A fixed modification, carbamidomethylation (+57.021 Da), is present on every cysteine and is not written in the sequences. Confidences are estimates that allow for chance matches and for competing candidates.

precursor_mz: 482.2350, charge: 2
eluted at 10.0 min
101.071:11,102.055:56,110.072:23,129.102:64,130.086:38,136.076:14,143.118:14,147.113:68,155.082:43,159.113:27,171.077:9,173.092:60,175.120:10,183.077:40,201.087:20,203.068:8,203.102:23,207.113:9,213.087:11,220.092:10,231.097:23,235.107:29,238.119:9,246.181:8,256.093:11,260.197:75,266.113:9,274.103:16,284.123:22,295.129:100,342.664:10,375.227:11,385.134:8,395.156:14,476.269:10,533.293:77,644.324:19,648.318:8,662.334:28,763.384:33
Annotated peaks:
102.06 → a1
129.10 → y1-H2O
130.09 → y1-NH3
147.11 → y1
173.09 → a2
183.08 → b2-H2O
201.09 → b2
203.10 → internal TE-CO
213.09 → internal TE-H2O
231.10 → internal TE
256.09 → internal GTD-H2O
260.20 → y2
274.10 → internal GTD
284.12 → b3-H2O
375.23 → y3
476.27 → y4
533.29 → y5
644.32 → y6-H2O
662.33 → y6
763.38 → y7
Best hit: EATEGTDLK
Reliability: 0.99
Close rivals: -
Mods: none; Monoisotopic mass: 962.4557 Da; Precursor error: -0.2 ppm; Matched intensity: 65%; Bond coverage: 7 of 8; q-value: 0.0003; Residues whose order the peaks leave open: E1-A2

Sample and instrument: Peptides were produced with trypsin as the protease. Data were collected with HCD fragmentation on Q Exactive HF.